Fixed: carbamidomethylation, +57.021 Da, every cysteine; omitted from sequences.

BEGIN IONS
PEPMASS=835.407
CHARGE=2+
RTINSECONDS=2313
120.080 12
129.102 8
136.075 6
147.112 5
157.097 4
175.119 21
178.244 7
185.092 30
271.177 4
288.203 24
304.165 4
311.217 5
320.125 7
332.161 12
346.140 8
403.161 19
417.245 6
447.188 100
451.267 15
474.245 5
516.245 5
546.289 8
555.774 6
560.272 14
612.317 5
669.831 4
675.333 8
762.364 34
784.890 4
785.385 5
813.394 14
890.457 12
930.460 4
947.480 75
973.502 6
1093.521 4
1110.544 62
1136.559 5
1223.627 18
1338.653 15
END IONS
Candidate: [+26.0157]-TGFDLYGKSEEEIR - 90%
Intensity explained: 83%
Bonds covered: 12 of 13
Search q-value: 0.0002
Protein match: Lysine--tRNA ligase (lysS, A0A2D3L5L2)
Location: 335-348
Taxon: Prevotella intermedia
Residues whose order the peaks leave open: T1-G2
Explained peaks: 120.080 Imm-F; 136.075 Imm-Y; 157.097 a2; 175.119 y1; 185.092 b2; 271.177 y2-NH3; 288.203 y2; 304.165 a3; 320.125 internal GFD; 332.161 b3; 417.245 y3; 447.188 b4; 474.245 y8^2; 546.289 y4; 555.774 y9^2; 560.272 b5; 612.317 y10^2; 669.831 y11^2; 675.333 y5; 762.364 y6; 890.457 y7; 930.460 y8-NH3; 947.480 y8; 1093.521 y9-NH3; 1110.544 y9; 1223.627 y10; 1338.653 y11

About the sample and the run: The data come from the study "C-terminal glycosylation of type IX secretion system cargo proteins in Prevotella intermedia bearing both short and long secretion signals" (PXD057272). Organism of origin: Prevotella intermedia ATCC 25611 = DSM 20706. Sample details: strain: ATCC 25611; medium: brain-heart infusion and tryptic soy broth with hemin, vitamin K and cysteine; time: 24 h growth. The digest was prepared with trypsin. The spectra were recorded on Orbitrap Fusion Lumos.